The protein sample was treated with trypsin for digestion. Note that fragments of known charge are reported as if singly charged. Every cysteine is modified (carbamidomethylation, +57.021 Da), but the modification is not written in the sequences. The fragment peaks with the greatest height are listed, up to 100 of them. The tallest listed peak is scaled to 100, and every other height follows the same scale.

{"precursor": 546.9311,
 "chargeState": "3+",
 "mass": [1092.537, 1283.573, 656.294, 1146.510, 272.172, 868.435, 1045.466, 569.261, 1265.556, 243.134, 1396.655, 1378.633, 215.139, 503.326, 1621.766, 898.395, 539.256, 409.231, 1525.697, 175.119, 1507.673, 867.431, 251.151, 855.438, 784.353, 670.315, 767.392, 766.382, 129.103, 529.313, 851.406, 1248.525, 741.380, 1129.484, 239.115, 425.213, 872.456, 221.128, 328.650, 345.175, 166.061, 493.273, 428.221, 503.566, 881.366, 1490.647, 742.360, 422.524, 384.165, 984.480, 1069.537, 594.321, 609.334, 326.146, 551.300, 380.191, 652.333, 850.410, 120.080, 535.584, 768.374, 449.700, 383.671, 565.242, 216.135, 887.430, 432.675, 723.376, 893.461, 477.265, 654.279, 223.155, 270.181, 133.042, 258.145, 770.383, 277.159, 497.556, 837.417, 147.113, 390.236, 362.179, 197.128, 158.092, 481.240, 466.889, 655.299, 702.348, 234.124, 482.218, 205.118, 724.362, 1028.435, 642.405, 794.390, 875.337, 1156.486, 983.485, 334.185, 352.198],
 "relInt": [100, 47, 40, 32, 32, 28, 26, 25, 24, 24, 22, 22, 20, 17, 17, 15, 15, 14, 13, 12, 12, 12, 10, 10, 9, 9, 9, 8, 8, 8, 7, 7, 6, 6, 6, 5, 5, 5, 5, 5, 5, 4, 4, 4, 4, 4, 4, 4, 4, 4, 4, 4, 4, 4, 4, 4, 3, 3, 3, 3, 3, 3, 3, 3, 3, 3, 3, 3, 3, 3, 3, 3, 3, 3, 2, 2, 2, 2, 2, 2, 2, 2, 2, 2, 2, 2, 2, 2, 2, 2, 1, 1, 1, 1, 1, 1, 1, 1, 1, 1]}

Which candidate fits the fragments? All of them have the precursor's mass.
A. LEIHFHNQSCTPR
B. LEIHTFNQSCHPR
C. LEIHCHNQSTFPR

B fits best.

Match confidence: 99%
Fragment matches: immonium F at 120.080, immonium C(cam) at 133.042, y1-NH3 at 158.092, y1 at 175.119, y3²⁺ at 205.118, a2 at 215.139, internal IH-CO at 223.155, internal HT at 239.115, b2 at 243.134, internal IH at 251.151, y2 at 272.172, y5²⁺ at 328.650, internal IHT-H2O at 334.185, internal IHT at 352.198, internal EIH at 380.191, y6-H2O²⁺ at 383.671, y6-NH3²⁺ at 384.165, y3 at 409.231, b7²⁺ at 428.221, y7²⁺ at 449.700, internal EIHT at 481.240, b4 at 493.273, y9-NH3²⁺ at 565.242, y4 at 569.261, b5 at 594.321, y5 at 656.294, b6-H2O at 723.376, y6 at 784.353, b7-H2O at 837.417, b7 at 855.438, y7-NH3 at 881.366, y7 at 898.395, b8 at 983.485, y8-NH3 at 1028.435, y8 at 1045.466, y9-NH3 at 1129.484, y9 at 1146.510, y10-H2O at 1265.556, y10 at 1283.573, y11-H2O at 1378.633, y11 at 1396.655, y12-H2O at 1507.673, y12 at 1525.697